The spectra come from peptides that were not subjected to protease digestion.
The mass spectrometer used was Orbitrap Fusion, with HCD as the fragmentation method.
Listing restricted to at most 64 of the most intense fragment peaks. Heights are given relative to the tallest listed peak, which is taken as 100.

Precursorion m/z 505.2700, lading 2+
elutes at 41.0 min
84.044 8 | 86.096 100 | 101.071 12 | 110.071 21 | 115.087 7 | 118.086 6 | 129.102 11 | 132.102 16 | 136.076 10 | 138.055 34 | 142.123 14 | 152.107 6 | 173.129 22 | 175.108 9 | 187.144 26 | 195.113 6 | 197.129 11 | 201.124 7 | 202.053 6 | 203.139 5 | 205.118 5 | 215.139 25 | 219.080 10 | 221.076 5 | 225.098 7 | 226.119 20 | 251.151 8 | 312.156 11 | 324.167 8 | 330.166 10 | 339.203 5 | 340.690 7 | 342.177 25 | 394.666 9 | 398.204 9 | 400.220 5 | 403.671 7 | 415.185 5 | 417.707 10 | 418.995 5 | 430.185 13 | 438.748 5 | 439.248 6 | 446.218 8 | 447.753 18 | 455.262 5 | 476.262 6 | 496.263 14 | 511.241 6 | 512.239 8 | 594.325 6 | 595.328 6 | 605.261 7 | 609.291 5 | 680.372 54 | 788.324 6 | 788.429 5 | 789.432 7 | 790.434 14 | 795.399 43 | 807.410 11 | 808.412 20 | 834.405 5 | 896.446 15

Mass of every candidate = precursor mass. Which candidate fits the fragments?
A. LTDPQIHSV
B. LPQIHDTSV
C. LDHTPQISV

Select A (LTDPQIHSV). Matches (b and y ions) = 11 for A, 4 for B and 3 for C.

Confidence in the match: very strong
Assignments:
- 84.044: Imm-Q-NH3
- 86.096: Imm-L/I
- 101.071: Imm-Q
- 110.071: Imm-H
- 118.086: y1
- 187.144: a2
- 197.129: b2-H2O
- 205.118: y2
- 215.139: b2
- 225.098: int HS
- 226.119: int PQ
- 251.151: int IH
- 312.156: b3-H2O
- 324.167: y3-H2O
- 330.166: b3
- 339.203: int PQI
- 340.690: y6^2
- 342.177: y3
- 398.204: y7^2
- 455.262: y4
- 476.262: int PQIH
- 496.263: precursor-H2O^2
- 680.372: y6
- 795.399: y7
- 896.446: y8